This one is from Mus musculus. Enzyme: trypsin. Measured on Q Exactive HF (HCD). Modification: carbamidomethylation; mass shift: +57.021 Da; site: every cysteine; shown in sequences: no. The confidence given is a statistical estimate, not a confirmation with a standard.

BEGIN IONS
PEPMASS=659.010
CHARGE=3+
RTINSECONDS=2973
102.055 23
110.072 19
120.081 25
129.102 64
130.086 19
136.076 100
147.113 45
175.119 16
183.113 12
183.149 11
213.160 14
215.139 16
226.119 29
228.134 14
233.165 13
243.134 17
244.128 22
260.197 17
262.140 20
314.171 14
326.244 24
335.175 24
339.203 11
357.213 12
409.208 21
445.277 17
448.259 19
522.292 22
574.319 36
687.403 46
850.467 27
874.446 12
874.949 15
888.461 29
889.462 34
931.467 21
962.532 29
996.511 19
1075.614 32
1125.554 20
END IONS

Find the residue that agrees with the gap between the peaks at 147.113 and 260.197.
Subtraction gives 113.084, which matches the residue mass of leucine or isoleucine (L/I) (113.084).

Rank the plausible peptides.
LNGRPITEDEYLENALK (near certain, 99%)

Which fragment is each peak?
102.06 = imm. E | 129.10 = y1-H2O | 130.09 = y1-NH3 | 136.08 = imm. Y | 147.11 = y1 | 228.13 = b2 | 260.20 = y2 | 445.28 = y4 | 574.32 = y5 | 687.40 = y6 | 850.47 = y7 | 874.45 = y15^2+ | 874.95 = y15^2+ M+1 | 931.47 = y16^2+ | 996.51 = b9 | 1125.55 = b10
Apparently also in the isolation window: DKLNNLVLFDK/2 at m/z 659.87, with 244.13 = b2 | 262.14 = y2 | 357.21 = b3 | 409.21 = y3 | 522.29 = y4 | 962.53 = y8 | 1075.61 = y9